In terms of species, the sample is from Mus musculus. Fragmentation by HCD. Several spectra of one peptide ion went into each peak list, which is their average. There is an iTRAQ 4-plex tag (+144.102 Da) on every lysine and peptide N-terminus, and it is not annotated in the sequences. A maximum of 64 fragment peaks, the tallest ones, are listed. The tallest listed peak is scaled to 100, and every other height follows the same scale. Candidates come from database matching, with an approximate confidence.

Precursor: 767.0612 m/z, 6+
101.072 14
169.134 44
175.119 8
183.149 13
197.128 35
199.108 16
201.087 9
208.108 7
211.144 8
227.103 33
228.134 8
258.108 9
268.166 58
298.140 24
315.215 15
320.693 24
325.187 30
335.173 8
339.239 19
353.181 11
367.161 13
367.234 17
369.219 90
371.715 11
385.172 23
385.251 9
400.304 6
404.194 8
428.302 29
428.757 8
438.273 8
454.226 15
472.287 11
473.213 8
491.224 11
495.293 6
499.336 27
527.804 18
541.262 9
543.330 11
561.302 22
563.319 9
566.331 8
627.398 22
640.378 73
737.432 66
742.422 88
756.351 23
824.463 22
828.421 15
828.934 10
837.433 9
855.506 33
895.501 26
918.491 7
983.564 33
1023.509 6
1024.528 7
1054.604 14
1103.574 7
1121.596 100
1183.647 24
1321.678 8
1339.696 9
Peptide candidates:
1. GLLAQDLQAESS(+79.97)PPASPLLNGAPVQESSQPVAVPEASPPASPLR (0.50)
2. GLLAQDLQAESSPPAS(+79.97)PLLNGAPVQESSQPVAVPEASPPASPLR (0.25)
3. GLLAQDLQAES(+79.97)SPPASPLLNGAPVQESSQPVAVPEASPPASPLR (0.10)
From protein: Protein Niban 2 (Niban2, Q8R1F1)
Protein positions: 659-702
Taxon: Mus musculus
Peak annotations for the first candidate: immonium Q (101.07) | internal-PV-CO (169.13) | y1 (175.12) | internal-PL-CO (183.15) | internal-PV (197.13) | internal-PE-CO (199.11) | internal-AE (201.09) | internal-PL (211.14) | internal-PE (227.10) | y4-NH3(2+) (228.13) | internal-QE (258.11) | internal-APV (268.17) | internal-PEA (298.14) | b2 (315.22) | y6(2+) (320.69) | internal-PVQ (325.19) | internal-PPAS (353.18) | internal-PVAV (367.23) | y7(2+) (369.22) | internal-PEAS (385.17) | a3 (400.30) | b3 (428.30) | internal-PLLN (438.27) | internal-PVQE (454.23) | y4 (472.29) | internal-PLLNG (495.29) | b4 (499.34) | internal-PVQES (541.26) | y5 (543.33) | y11(2+) (561.30) | internal-PPASPL (563.32) | internal-PLLNGA (566.33) | b5 (627.40) | y6 (640.38) | y7 (737.43) | b6 (742.42) | y8 (824.46) | b7 (855.51) | y9 (895.50) | b8 (983.56) | b9 (1054.60) | y11 (1121.60) | b10 (1183.65) | b12-H3PO4 (1339.70)